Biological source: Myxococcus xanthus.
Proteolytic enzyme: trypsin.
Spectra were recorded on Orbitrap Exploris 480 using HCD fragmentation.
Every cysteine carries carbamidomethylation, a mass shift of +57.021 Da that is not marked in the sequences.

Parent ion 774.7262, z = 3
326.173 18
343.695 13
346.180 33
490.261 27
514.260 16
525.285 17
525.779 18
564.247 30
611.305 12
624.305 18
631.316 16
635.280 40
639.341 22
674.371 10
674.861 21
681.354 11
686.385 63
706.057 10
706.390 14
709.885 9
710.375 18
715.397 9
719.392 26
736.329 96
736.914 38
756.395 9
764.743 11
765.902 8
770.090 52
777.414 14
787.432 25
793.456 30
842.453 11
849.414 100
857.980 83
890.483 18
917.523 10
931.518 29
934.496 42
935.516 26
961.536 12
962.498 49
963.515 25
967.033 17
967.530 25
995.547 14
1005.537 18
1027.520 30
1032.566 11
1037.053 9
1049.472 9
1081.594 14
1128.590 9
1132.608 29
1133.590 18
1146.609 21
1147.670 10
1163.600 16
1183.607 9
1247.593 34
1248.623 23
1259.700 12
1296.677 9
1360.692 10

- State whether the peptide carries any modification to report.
  Yes, modified as follows: oxidation on M3.

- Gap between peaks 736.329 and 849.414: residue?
  The gap comes to 113.085. The residue that fits is leucine or isoleucine (L/I), residue mass 113.084.

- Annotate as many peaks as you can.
  326.173: int(PLD) | 346.180: b3 | 564.247: y4 | 611.305: int(PSTPLD) | 631.316: b6 | 635.280: y5 | 639.341: y11-H2O++ | 674.861: y12-H2O++ | 736.329: y6 | 849.414: y7 | 962.498: y8 | 963.515: b10-CH4SO | 1027.520: b10 | 1132.608: y10 | 1183.607: b12-CH4SO | 1247.593: b12 | 1296.677: b13-CH4SO | 1360.692: b13

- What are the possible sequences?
  1) VVM(ox)PSTPLDAYGLLITACQEK (confident)